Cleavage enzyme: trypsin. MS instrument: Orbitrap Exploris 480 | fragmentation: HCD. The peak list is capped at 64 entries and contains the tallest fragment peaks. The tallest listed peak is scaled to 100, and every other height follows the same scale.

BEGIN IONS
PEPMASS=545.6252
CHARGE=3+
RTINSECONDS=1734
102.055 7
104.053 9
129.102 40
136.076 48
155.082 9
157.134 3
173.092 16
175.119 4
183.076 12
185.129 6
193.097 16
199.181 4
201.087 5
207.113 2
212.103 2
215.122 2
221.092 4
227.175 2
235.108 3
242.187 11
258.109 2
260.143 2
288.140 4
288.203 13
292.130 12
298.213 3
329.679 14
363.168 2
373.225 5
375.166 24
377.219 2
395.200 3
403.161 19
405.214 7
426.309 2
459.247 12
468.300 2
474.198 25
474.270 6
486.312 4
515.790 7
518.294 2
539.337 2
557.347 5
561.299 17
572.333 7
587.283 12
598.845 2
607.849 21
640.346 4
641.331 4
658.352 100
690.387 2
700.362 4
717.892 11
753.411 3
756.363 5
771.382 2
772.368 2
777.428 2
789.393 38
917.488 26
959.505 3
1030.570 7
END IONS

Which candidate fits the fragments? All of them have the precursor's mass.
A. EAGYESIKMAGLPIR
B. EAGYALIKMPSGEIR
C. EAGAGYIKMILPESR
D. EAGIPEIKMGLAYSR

EAGYALIKMPSGEIR (B). Matched fragment ions of the b and y series: 7 for A, 18 for B, 5 for C and 5 for D.

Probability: 99%
Annotated peaks:
ion	m/z
a1	102.06
imm(M)	104.05
imm(Y)	136.08
int AL-28	157.13
a2	173.09
y1	175.12
b2-18	183.08
int AL	185.13
int GY-28	193.10
int LI-28	199.18
b2	201.09
int YA-28	207.11
int GY	221.09
int LI	227.18
int YA	235.11
int IK	242.19
b3	258.11
int KM	260.14
y2	288.20
int AGY	292.13
int ALI	298.21
y6^2	329.68
int AGYA	363.17
int IKM	373.23
y7^2	395.20
b4-18	403.16
int GYAL	405.21
int ALIK	426.31
y8^2	459.25
b5-18	474.20
y4	474.27
int LIKM	486.31
y9^2	515.79
y5	561.30
y10^2	572.33
b6-18	587.28
y11-18^2	598.85
y11^2	607.85
y6-18	640.35
y6-17	641.33
y6	658.35
b7-18	700.36
y13^2	717.89
y14^2	753.41
y7-18	771.38
y7-17	772.37
y7	789.39
y8	917.49
b9-18	959.51
y9	1030.57